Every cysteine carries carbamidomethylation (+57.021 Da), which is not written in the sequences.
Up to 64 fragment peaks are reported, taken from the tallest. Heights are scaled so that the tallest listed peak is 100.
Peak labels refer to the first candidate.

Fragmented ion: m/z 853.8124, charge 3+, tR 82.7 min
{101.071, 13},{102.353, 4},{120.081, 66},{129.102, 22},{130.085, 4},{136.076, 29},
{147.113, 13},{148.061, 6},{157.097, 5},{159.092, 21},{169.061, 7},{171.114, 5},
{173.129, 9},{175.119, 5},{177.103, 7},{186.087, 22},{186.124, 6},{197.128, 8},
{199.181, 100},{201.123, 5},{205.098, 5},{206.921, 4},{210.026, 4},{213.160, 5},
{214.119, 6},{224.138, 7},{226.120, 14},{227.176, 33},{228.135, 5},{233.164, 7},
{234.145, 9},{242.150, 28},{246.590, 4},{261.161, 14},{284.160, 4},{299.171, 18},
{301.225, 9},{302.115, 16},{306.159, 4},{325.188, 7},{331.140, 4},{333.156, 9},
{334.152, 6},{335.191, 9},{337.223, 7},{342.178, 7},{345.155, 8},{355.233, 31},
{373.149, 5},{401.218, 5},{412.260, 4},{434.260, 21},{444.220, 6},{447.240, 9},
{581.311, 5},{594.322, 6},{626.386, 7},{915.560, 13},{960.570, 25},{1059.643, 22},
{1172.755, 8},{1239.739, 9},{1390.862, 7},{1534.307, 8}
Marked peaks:
147.11	y1 +K
234.15	y2 +S
335.19	y3 +T
434.26	y4 +V
960.57	y9
1059.64	y10 +V
227.18	b2 +LI
412.26	b4 +GQ
129.10	y1-H2O
130.09	y1-NH3
159.09	y3-H2O(2+)
199.18	a2
157.10	int GV
171.11	int IG
173.13	int VT-CO
177.10	int FG-CO
186.09	int GQ
201.12	int VT
205.10	int FG
213.16	int LV
214.12	int GVG
233.16	int FL-CO
261.16	int FL
299.17	int IGQ
333.16	int GQF
101.07	Q immonium
120.08	F immonium
136.08	Y immonium
Candidate sequences:
1) LIGQFGVGFYSAFLVADKVIVTSK, 0.90
Modifications: none; Elemental formula: C123H191N27O32; Monoisotopic mass: 2558.4148 Da; Error: +0.2 ppm; Matched intensity: 64%; Cleavages seen: 8 of 23; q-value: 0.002; Protein match: Endoplasmin (Hsp90b1, P08113); Residues: 191-214; Observed mass: 2558.415 Da; Peptide ends: one end was not made by the enzyme

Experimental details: The sample was prepared from Mus musculus. The study asks whether obesity and type 2 diabetes-like metabolic conditions increase glycation, glycoxidation and carbonylation of proteins in antigen presenting cells. Dendritic cells were isolated from leptin-deficient Ob/Ob mice and age-matched C57BL/6 controls in biological triplicates, and label-free bottom-up proteomics mapped redox-mediated post-translational modifications. The proteins were cleaved with trypsin. The mass spectrometer used for acquisition was Q Exactive HF.